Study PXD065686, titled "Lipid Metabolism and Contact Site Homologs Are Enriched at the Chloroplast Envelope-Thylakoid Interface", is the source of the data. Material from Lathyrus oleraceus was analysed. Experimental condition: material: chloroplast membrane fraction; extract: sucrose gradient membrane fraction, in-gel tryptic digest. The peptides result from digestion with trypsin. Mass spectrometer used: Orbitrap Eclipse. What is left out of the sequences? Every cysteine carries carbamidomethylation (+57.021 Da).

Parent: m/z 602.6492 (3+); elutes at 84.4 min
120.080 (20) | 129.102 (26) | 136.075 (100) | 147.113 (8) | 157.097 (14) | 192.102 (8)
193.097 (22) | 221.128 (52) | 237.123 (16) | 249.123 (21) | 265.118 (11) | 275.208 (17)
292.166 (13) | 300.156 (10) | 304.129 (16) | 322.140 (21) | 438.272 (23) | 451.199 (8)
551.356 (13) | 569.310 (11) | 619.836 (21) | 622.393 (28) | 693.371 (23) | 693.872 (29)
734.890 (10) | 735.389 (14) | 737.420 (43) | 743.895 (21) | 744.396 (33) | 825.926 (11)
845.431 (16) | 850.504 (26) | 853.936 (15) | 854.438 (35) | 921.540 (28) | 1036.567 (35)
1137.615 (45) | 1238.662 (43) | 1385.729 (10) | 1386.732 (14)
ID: VGYTFTTDALDALYKK
Confidence: 99%
Chemical formula: C84H128N18O26
Theoretical neutral mass: 1804.9247 Da
Mass error: +0.6 ppm
Intensity explained: 91%
From protein: Dihydrolipoamide acetyltransferase component of pyruvate dehydrogenase complex (KIW84_065047, A0A9D5A927)
Position in protein: 272-287
Species: Pisum sativum
Measured neutral mass: 1804.926 Da
Residues the ladder does not order: none
Fragment assignments: [(136.075, "imm(Y)"), (221.128, "internal TF-CO"), (1137.615, "y10"), (737.420, "y6"), (1238.662, "y11"), (1036.567, "y9"), (744.396, "y13^2 M+1"), (693.872, "y12^2 M+1"), (921.540, "y8"), (622.393, "y5"), (129.102, "a2"), (850.504, "y7"), (438.272, "y3"), (693.371, "y12^2"), (249.123, "internal TF"), (619.836, "y11^2"), (743.895, "y13^2"), (322.140, "internal GYT"), (120.080, "imm(F)"), (275.208, "y2"), (237.123, "internal YT-CO"), (304.129, "internal GYT-H2O"), (845.431, "y15-NH3^2"), (853.936, "y15^2"), (735.389, "y13-H2O^2 M+1"), (157.097, "b2"), (1386.732, "y12 M+1"), (292.166, "a3"), (551.356, "y4"), (265.118, "internal YT"), (569.310, "y10^2"), (1385.729, "y12"), (300.156, "internal DAL"), (734.890, "y13-H2O^2"), (147.113, "y1")]